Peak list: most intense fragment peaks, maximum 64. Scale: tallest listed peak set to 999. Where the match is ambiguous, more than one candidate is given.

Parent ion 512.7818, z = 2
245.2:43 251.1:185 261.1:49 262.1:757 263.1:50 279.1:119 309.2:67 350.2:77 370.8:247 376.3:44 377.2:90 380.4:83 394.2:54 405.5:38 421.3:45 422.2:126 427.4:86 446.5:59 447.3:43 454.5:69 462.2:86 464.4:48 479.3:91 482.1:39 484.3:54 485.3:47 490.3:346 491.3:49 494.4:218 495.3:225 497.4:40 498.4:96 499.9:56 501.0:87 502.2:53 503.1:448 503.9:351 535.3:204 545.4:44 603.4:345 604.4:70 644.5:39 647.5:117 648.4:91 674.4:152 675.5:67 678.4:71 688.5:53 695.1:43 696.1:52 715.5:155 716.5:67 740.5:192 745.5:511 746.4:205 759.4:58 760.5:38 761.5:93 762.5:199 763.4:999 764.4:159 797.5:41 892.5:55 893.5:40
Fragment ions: 262.1 y2 +SR; 377.2 y3 +D; 490.3 y4 +L; 603.4 y5 +I; 740.5 y6 +H; 370.8 y6²⁺; 427.4 y7²⁺ +I; 484.3 y8²⁺ +N; 422.2 b4; 535.3 b5 +I; 763.4 b7 +LD; 245.2 y2-NH3; 745.5 b7-H2O; 394.2 a4; 491.3 y4 M+1; 604.4 y5 M+1; 764.4 b7 M+1
Best candidate: GNIHILDSR (prob. 99%)
Molecular formula: C43H73N15O14
Error: +2.8 ppm
Cleavages seen: 7 of 8
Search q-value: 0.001
Protein: Helicase HerA-like C-terminal domain-containing protein (SAMN02745229_01983, A0A1M5Z3N8)
Location: 220-228

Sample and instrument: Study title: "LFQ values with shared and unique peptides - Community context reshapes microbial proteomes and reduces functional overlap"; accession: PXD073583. Cell pellets sonicated, proteins separated by SDS-PAGE with in-gel digestion, or S-Trap plus basic pH reversed-phase fractionation for pairwise pellets; supernatants enriched with StrataClean beads then gel. C18 nanoLC, CID data-dependent MS/MS on LTQ Orbitrap, Velos Pro or Elite. The sample: medium: YCFA medium. The peptides come from proteins digested with trypsin. Fragmentation type: CID. Fragment masses are of low resolution, good to about 0.5 m/z.